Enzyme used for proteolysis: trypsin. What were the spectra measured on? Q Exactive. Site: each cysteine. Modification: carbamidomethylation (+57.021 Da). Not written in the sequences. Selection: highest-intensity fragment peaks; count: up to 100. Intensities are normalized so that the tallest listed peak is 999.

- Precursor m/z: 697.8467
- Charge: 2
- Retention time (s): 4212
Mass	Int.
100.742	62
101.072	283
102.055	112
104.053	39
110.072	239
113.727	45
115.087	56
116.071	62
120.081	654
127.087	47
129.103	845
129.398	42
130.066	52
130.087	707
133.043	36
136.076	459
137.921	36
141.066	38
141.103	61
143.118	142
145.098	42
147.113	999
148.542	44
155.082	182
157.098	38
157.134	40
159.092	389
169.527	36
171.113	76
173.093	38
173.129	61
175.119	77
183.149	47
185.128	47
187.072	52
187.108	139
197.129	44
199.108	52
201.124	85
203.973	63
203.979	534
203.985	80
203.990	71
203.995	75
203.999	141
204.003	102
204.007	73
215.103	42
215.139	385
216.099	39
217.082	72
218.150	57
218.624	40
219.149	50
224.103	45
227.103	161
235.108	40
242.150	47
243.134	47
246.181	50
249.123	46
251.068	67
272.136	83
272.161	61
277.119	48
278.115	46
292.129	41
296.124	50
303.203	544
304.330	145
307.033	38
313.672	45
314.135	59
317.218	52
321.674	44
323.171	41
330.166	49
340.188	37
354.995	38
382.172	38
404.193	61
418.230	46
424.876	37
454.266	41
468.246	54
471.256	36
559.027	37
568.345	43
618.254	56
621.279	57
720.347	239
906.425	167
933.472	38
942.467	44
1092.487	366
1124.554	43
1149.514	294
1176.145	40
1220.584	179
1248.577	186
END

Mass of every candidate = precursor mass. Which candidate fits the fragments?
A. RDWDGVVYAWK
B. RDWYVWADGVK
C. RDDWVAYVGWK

(B)
Matched b and y fragment ions: 3 for A, 11 for B and 4 for C.

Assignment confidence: near certain
Labelled peaks: y1-H2O+ = 129.10, y1-NH3+ = 130.09, imm Y = 136.08, y1+ = 147.11, imm W = 159.09, y2+ = 246.18, b2+ = 272.14, y3+ = 303.20, y4+ = 418.23, y5-H2O+ = 471.26, b4+ = 621.28, b5+ = 720.35, b6+ = 906.43, b8+ = 1092.49, b9+ = 1149.51, y10-H2O+ = 1220.58, b10+ = 1248.58